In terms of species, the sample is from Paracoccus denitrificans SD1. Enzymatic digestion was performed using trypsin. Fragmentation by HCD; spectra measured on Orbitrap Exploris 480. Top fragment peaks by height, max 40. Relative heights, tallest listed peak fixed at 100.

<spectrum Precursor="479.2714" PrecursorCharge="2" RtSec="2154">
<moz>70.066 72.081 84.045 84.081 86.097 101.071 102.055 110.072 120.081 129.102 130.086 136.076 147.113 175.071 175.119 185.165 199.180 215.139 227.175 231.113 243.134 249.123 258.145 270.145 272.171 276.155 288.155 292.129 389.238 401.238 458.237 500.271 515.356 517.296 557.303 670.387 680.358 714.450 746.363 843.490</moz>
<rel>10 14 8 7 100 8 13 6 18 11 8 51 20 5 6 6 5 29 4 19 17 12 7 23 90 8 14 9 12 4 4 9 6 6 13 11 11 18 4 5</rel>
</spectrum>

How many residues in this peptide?
It has 9 residues.

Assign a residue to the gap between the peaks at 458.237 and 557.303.
Peak-to-peak difference 99.066; matches valine (V), residue mass 99.068.

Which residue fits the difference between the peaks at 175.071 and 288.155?
The step is 113.084; leucine or isoleucine (L/I) has residue mass 113.084 and matches it.

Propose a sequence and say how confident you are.
SSLLVADPR
Conf.: firm, 99%
Other possibilities: none close

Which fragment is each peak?
Imm-P at 70.066, Imm-V at 72.081, Imm-L/I at 86.097, b2 at 175.071, y1 at 175.119, int(LL-CO) at 199.180, int(LL) at 227.175, b3-H2O at 270.145, y2 at 272.171, b3 at 288.155, b4 at 401.238, y4 at 458.237, y5 at 557.303, y6 at 670.387

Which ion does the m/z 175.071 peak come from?
The peak at m/z 175.071 comes from b2, that is, the first 2 residues (SS), charge 1+.